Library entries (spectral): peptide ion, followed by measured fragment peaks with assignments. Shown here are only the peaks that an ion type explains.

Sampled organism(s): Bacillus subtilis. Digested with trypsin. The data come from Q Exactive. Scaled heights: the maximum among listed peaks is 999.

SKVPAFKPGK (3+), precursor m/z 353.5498
101.107 11 "imm. K"
120.081 146 "imm. F"
129.102 999 "y1-H2O"
130.086 63 "y1-NH3"
141.102 65 "int PA-CO"
147.113 78 "y1"
151.097 27 "y3 2+"
155.079 26 "int PG"
169.097 67 "int PA"
169.132 15 "int VP-CO"
186.123 32 "y2-H2O"
197.128 33 "int VP"
198.124 15 "b2-H2O"
199.106 12 "b2-NH3"
204.133 92 "y2"
206.629 10 "b4 2+"
216.132 128 "b2"
268.163 10 "int VPA"
276.169 46 "int FK"
280.165 12 "y5-NH3 2+"
283.174 60 "y3-H2O"
297.193 70 "b3-H2O"
301.184 401 "y3"
315.201 130 "b3"
316.164 39 "int PAF"
372.724 413 "y7 2+"
411.271 14 "y4-H2O"
412.255 51 "b4"
422.254 52 "y8 2+"
429.279 45 "y4"
444.257 50 "int PAFK"
483.292 40 "b5"
576.343 79 "y5"
630.358 14 "b6"
647.389 101 "y6"
744.439 87 "y7"
Match confidence: 99%

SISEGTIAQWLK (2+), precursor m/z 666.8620
101.071 27 "imm. Q"
102.055 70 "imm. E"
129.102 127 "y1-H2O"
130.086 36 "y1-NH3"
147.113 132 "y1"
157.133 33 "int IA-CO"
159.076 19 "int GT"
159.091 27 "imm. W"
173.128 999 "a2"
185.127 77 "int IA"
187.143 23 "int TI-CO"
189.087 101 "int SE-CO"
201.123 339 "b2"
215.138 33 "int TI"
217.082 82 "int SE"
270.145 39 "b3-H2O"
288.152 40 "b3"
313.188 17 "int IAQ"
446.279 93 "y3"
557.801 31 "y10-H2O 2+"
574.330 73 "y4"
623.347 30 "y11 2+"
645.371 157 "y5"
758.448 90 "y6"
859.493 40 "y7"
916.513 265 "y8"
1045.573 85 "y9"
1115.576 28 "y10-NH3"
1132.602 349 "y10"
Match confidence: 99%